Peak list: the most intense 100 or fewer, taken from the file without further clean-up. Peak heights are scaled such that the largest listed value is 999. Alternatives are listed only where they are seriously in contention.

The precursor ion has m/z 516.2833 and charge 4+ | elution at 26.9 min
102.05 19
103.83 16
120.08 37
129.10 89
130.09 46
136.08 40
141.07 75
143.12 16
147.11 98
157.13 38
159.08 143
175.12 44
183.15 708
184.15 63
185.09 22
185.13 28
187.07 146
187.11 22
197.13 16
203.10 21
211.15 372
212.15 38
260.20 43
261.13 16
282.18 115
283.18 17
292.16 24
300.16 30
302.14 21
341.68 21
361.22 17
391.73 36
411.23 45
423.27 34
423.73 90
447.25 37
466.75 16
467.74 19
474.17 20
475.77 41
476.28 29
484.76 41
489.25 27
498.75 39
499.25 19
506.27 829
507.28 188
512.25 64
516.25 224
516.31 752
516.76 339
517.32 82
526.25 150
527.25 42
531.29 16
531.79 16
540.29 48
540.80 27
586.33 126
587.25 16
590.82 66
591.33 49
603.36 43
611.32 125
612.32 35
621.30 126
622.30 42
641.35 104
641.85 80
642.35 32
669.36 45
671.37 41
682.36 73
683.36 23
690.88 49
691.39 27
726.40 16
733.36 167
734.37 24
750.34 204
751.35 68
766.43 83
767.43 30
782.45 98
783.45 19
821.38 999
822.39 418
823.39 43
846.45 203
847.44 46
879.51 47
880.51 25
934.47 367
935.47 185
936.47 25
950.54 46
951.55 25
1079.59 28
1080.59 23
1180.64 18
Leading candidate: DGKPNVAVTTEALYNKVSR, probability 99%
Mods: none
Monoisotopic mass: 2061.0855 Da
Precursor mass error: +9.0 ppm
Matched intensity: 15%
Cleavages seen: 12 of 18
Precursor neutral mass: 2061.104 Da
Peak labels: 102.05 is Imm-E, 136.08 is Imm-Y, 175.12 is y1, 341.68 is b7++, 361.22 is y3, 475.77 is y8++, 476.28 is y8++ isotope, 512.25 is b5, 531.29 is y9-H2O++, 531.79 is y9-NH3++, 540.29 is y9++, 540.80 is y9++ isotope, 586.33 is y5-NH3, 590.82 is y10++, 591.33 is y10++ isotope, 603.36 is y5, 611.32 is b6, 612.32 is b6 isotope, 641.35 is y11++, 641.85 is y11++ isotope, 642.35 is y11++ 2nd isotope, 682.36 is b7, 683.36 is b7 isotope, 690.88 is y12++, 691.39 is y12++ isotope, 726.40 is y13++, 766.43 is y6, 767.43 is y6 isotope, 879.51 is y7, 950.54 is y8, 951.55 is y8 isotope, 1079.59 is y9, 1080.59 is y9 isotope, 1180.64 is y10

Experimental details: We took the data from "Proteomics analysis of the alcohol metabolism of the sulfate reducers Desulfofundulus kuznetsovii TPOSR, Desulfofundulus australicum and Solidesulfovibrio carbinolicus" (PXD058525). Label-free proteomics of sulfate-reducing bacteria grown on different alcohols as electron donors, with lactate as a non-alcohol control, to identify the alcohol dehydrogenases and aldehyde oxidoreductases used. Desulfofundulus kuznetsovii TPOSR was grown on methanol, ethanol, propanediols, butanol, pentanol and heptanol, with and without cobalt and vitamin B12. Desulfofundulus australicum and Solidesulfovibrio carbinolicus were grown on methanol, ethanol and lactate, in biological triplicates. The proteins underwent trypsin digestion. Recorded with HCD fragmentation (instrument: Orbitrap Exploris 480).